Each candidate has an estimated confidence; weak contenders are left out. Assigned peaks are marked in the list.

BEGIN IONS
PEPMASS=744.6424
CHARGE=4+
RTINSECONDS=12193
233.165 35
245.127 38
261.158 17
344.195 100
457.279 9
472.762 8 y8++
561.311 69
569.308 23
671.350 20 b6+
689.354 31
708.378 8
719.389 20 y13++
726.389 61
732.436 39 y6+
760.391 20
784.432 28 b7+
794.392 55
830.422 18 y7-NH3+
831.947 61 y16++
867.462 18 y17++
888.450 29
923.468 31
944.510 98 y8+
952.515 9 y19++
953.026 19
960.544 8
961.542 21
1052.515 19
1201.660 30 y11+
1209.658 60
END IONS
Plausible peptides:
#1 KDAVAWLC(cam)QGLAPGAHVSAVPDYPALLR | 0.90
Modifications: carbamidomethylation on C8
Elemental formula: C135H211N37O37S
Calculated mass: 2974.5487 Da
Precursor error: -2.8 ppm
Share of listed intensity explained: 35%
Protein: Glycosyl transferase, group 2 family protein (PP_1792, Q88LY4)
Protein positions: 471-498

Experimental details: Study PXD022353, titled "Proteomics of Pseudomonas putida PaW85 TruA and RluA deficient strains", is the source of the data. Biological source: Pseudomonas putida KT2440. The sample: strain: PaW85 (KT2440 isogenic); material: whole cells; genotype: wild type; medium: M9 glucose + casamino acids; time: mid-log phase. Digest: trypsin. Instrument for these spectra: LTQ Orbitrap XL.